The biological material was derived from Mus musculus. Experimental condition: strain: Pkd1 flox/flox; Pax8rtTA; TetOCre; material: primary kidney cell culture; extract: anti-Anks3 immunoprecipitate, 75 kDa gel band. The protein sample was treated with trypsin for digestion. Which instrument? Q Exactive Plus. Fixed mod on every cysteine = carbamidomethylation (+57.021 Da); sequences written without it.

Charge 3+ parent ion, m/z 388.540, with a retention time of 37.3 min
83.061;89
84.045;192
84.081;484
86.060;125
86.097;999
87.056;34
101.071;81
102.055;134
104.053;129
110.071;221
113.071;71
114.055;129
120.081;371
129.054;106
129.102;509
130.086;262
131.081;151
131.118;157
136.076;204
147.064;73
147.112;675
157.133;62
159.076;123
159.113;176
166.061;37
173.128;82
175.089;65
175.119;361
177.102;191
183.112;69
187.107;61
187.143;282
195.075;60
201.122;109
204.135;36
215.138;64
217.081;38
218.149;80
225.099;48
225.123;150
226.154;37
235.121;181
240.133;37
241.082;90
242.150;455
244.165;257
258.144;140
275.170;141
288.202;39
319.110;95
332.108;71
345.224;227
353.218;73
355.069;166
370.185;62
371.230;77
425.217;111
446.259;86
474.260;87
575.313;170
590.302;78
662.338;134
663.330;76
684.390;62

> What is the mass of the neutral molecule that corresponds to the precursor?
Using (m/z − 1.00728) × 3, the mass is 1162.598 Da.

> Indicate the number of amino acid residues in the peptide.
11 amino acid residues.

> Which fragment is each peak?
84.045 is imm(E-H2O) | 84.081 is imm(K-NH3) | 86.097 is imm(L/I) | 102.055 is imm(E) | 110.071 is imm(H) | 129.102 is y1-H2O+ | 130.086 is y1-NH3+ | 131.081 is a2+ | 147.112 is y1+ | 159.076 is b2+ | 187.107 is y3++ | 226.154 is y2-H2O+ | 244.165 is y2+ | 474.260 is y4+ | 684.390 is y6+

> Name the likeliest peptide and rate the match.
- ASPHSPLTEPK (very strong, 99%)

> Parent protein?
Probable tRNA (uracil-O(2)-)-methyltransferase (Trmt44, Q9D2Q2), residues 146 to 156.

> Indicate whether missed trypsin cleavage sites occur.
No site was missed.

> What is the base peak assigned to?
What appears at m/z 86.097 is imm(L/I), namely the immonium ion of leucine or isoleucine.

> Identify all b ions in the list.
b2.